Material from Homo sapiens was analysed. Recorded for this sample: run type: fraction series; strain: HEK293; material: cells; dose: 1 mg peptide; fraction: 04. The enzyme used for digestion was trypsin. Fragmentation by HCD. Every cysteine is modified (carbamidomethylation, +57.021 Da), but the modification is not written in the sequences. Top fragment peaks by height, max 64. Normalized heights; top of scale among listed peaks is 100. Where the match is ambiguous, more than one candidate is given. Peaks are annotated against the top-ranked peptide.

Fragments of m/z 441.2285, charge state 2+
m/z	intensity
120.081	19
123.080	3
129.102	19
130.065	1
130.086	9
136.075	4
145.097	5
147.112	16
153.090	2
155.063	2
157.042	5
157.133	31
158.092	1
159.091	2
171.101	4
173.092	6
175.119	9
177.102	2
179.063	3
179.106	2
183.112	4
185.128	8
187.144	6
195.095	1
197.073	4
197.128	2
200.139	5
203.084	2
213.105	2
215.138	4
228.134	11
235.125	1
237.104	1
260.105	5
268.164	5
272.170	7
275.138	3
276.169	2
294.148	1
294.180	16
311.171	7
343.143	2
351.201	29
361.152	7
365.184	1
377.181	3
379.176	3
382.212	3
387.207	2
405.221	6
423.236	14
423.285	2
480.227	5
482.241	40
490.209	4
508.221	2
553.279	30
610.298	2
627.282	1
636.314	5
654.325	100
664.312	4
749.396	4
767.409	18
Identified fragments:
mz,ion
120.081,immonium F
129.102,y1-H2O
130.086,y1-NH3
145.097,int(TA-CO)
147.112,y1
173.092,int(TA)
187.144,int(IT-CO)
197.128,int(IT-H2O)
200.139,a2
203.084,int(AM)
215.138,int(IT)
228.134,b2
260.105,int(AMG)
276.169,y2-H2O
294.180,y2
311.171,b3-H2O
351.201,y3
361.152,int(TAMG)
482.241,y4
553.279,y5
636.314,y6-H2O
654.325,y6
749.396,y7-H2O
767.409,y7
Possible identities:
1. [+43.0058]-AITAMGFK (high)
PTMs: carbamylation on the N-terminus
Elemental formula: C39H64N10O11S
Theoretical neutral mass: 880.4477 Da
Share of listed intensity explained: 69%
Backbone bonds with an ion: 7 of 7
From protein: Probable ATP-dependent RNA helicase DDX27 (DDX27, Q96GQ7)
Residues: 201-208
Organism: Homo sapiens
Neutral mass: 880.442 Da
Residues whose order the peaks leave open: none